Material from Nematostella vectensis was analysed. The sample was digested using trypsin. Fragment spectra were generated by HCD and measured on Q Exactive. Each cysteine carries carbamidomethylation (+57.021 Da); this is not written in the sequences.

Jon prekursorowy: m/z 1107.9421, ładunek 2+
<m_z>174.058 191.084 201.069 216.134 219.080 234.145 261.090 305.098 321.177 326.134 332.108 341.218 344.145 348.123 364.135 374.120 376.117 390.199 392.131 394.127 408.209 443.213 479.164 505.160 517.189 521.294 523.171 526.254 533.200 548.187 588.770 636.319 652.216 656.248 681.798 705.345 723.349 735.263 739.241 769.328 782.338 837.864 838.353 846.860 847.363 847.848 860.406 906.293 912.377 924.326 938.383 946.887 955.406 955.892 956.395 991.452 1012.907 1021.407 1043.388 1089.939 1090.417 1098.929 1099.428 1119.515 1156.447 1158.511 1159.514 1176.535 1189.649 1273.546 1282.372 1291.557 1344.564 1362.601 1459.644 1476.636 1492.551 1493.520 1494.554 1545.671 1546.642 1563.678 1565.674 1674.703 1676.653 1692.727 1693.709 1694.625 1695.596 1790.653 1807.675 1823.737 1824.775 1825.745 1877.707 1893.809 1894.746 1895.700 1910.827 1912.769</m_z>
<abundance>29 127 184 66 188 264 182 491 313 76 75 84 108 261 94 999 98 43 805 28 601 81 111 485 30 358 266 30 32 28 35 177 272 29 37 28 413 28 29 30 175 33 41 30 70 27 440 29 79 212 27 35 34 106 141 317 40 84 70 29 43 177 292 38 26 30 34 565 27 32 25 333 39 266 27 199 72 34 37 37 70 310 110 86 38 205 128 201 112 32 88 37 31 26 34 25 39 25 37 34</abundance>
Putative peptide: (+43.01)-MMSMESNANGQMHSDISSSK
How sure: moderate
Peak identities:
216.134 → y(2)-H2O+
234.145 → y(2)+
321.177 → y(3)+
348.123 → internal-SME
390.199 → y(4)-H2O+
408.209 → y(4)+
479.164 → internal-MSME
521.294 → y(5)+
588.770 → y(11)++
636.319 → y(6)+
705.345 → y(7)-H2O+
723.349 → y(7)+
837.864 → y(16)-NH3++
860.406 → y(8)+
946.887 → y(18)-NH3++
955.406 → y(18)++
991.452 → y(9)+
1098.929 → prec-H2O++
1099.428 → prec-NH3++
1119.515 → y(10)+
1158.511 → y(11)-H2O+
1159.514 → y(11)-NH3+
1176.535 → y(11)+
1273.546 → y(12)-NH3+
1492.551 → b(13)+
1545.671 → y(15)-NH3+
1674.703 → y(16)-NH3+
1694.625 → b(15)+
1790.653 → b(16)-NH3+
1807.675 → b(16)+
1877.707 → b(17)-NH3+
1894.746 → b(17)+